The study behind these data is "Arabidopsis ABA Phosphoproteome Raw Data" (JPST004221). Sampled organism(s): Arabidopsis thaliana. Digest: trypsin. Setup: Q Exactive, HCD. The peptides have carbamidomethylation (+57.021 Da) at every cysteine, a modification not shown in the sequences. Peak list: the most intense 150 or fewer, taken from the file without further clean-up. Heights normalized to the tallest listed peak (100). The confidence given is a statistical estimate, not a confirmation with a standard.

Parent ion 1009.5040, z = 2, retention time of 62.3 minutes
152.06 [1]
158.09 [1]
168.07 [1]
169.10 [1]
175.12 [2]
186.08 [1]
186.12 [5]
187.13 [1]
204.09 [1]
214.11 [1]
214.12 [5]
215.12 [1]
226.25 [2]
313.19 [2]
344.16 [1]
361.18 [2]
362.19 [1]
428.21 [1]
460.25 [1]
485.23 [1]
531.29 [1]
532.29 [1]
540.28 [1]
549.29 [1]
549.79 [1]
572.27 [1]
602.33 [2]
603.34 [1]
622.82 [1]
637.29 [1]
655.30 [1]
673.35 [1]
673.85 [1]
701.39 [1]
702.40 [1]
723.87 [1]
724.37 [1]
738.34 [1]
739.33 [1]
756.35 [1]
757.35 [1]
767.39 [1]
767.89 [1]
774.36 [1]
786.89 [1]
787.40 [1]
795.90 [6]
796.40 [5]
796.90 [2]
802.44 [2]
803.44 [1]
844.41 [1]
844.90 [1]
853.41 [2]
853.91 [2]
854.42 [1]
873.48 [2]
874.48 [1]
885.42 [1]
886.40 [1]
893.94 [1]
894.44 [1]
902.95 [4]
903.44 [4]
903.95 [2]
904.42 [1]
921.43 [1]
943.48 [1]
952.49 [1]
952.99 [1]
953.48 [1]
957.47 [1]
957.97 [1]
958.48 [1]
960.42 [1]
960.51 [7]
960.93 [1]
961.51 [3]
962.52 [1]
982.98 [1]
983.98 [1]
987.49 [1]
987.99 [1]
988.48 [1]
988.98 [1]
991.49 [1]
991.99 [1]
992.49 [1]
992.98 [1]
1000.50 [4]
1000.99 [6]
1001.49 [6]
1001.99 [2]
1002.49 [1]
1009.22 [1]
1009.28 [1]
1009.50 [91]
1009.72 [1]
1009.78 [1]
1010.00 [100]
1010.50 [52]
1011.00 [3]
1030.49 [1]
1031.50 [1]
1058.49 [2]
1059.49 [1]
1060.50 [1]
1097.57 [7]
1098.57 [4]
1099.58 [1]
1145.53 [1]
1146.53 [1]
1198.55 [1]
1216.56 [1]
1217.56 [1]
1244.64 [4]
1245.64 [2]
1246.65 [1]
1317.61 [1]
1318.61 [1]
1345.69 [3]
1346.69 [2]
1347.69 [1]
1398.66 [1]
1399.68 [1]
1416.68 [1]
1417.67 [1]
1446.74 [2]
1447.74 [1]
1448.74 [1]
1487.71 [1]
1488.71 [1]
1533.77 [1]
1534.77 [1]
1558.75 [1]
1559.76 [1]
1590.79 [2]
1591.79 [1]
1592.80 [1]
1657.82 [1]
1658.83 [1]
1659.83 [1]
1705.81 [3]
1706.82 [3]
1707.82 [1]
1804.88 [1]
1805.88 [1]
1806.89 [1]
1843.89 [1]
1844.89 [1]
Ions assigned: 175.12 y1 +R | 361.18 y3 +GE | 460.25 y4 +V | 531.29 y5 +A | 602.33 y6 +A | 701.39 y7 +V | 802.44 y8 +T | 873.48 y9 +A | 960.51 y10 +S | 1097.57 y11 +H | 549.29 y11++ | 1244.64 y12 +F | 622.82 y12++ | 1345.69 y13 +T | 673.35 y13++ | 1446.74 y14 +T | 723.87 y14++ | 1533.77 y15 +S | 767.39 y15++ | 1590.79 y16 +G | 795.90 y16++ | 1705.81 y17 +D | 853.41 y17++ | 1804.88 y18 +V | 902.95 y18++ | 214.12 b2 +NV | 313.19 b3 +V | 428.21 b4 +D | 485.23 b5 +G | 572.27 b6 +S | 774.36 b8 +TT | 921.43 b9 +F | 1058.49 b10 +H | 1145.53 b11 +S | 1216.56 b12 +A | 1317.61 b13 +T | 1416.68 b14 +V | 1487.71 b15 +A | 1558.75 b16 +A | 1657.82 b17 +V | 1843.89 b19 +GE | 158.09 y1-NH3 | 344.16 y3-NH3 | 943.48 y10-NH3 | 540.28 y11-H2O++ | 786.89 y16-H2O++ | 844.41 y17-H2O++ | 893.94 y18-H2O++ | 655.30 b7-H2O | 756.35 b8-H2O | 1198.55 b12-H2O | 1398.66 b14-H2O | 186.12 a2 | 1030.49 a10 | 1000.50 parent-H2O++ | 1000.99 parent-NH3++ | 1009.50 parent++ | 187.13 a2 13C | 215.12 b2 13C | 362.19 y3 13C | 532.29 y5 13C | 549.79 y11++ 13C | 673.85 y13++ 13C | 702.40 y7 13C | 724.37 y14++ 13C | 757.35 b8-H2O 13C | 767.89 y15++ 13C | 787.40 y16-H2O++ 13C | 796.40 y16++ 13C | 796.90 y16++ 13C2 | 803.44 y8 13C | 844.90 y17-H2O++ 13C | 853.91 y17++ 13C | 854.42 y17++ 13C2 | 874.48 y9 13C | 894.44 y18-H2O++ 13C | 903.44 y18++ 13C | 903.95 y18++ 13C2 | 961.51 y10 13C | 962.52 y10 13C2 | 1001.49 parent-NH3++ 13C | 1001.99 parent-NH3++ 13C2 | 1002.49 parent-NH3++ 13C3 | 1010.00 parent++ 13C | 1010.50 parent++ 13C2 | 1011.00 parent++ 13C3 | 1031.50 a10 13C | 1059.49 b10 13C | 1060.50 b10 13C2 | 1098.57 y11 13C | 1099.58 y11 13C2 | 1146.53 b11 13C | 1217.56 b12 13C | 1245.64 y12 13C | 1246.65 y12 13C2 | 1318.61 b13 13C | 1346.69 y13 13C | 1347.69 y13 13C2 | 1399.68 b14-H2O 13C | 1417.67 b14 13C | 1447.74 y14 13C | 1448.74 y14 13C2 | 1488.71 b15 13C | 1534.77 y15 13C | 1559.76 b16 13C | 1591.79 y16 13C | 1592.80 y16 13C2 | 1658.83 b17 13C | 1659.83 b17 13C2 | 1706.82 y17 13C | 1707.82 y17 13C2 | 1805.88 y18 13C | 1806.89 y18 13C2 | 1844.89 b19 13C
Top hit: NVVDGSTTFHSATVAAVGER, probability 99%
Modifications: none
Theoretical neutral mass: 2016.9865 Da
Precursor mass error: +3.4 ppm
Matched intensity: 95%
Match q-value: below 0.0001
Stretches of unproven order: N1-V2, G18-E19